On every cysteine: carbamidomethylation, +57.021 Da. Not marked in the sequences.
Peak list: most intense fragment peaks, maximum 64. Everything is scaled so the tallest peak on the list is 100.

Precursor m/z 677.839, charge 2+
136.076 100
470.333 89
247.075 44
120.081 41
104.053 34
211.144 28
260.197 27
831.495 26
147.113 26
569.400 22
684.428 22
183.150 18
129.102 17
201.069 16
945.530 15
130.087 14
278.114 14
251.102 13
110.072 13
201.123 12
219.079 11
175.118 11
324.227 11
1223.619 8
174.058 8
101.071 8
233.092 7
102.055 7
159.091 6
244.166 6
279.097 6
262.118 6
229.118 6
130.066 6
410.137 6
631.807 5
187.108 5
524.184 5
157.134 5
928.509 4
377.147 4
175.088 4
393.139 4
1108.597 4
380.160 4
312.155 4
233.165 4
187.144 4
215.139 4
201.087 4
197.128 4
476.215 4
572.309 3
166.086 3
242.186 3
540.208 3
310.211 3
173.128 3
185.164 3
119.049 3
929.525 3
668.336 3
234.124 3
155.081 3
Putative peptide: MDYNFDVPIIK - 0.99
Modifications: none
Formula: C63H95N13O18S
Bonds covered: 9 of 10
Protein match: Apolipoprotein Bb, tandem duplicate 1 isoform X1 (apobb.1, A0A8M2B7H0)
Residues: 3119-3129
Order not shown by the fragments: P8-I9
Matched peaks:
Imm-M: 104.053
Imm-F: 120.081
y1-H2O: 129.102
y1-NH3: 130.087
Imm-Y: 136.076
y1: 147.113
int(PI-CO): 183.150
int(VP): 197.128
int(PI): 211.144
a2: 219.079
int(NF-CO): 234.124
y2-H2O: 242.186
b2: 247.075
int(DY-CO): 251.102
y2: 260.197
int(NF): 262.118
int(YN): 278.114
int(DY): 279.097
int(VPI): 310.211
int(DVP): 312.155
int(PII): 324.227
int(NFD): 377.147
int(DYN): 393.139
b3: 410.137
y4: 470.333
int(NFDV): 476.215
b4: 524.184
int(DYNF): 540.208
y5: 569.400
y6: 684.428
y7: 831.495
y8-NH3: 928.509
y8: 945.530
y9: 1108.597
y10: 1223.619

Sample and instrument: Organism: Danio rerio. Experimental condition: material: larval heads. Enzyme used for proteolysis: trypsin. Measurements were performed with Q Exactive as the instrument. Where isotope peaks gave a fragment's charge, it was converted to its singly charged m/z.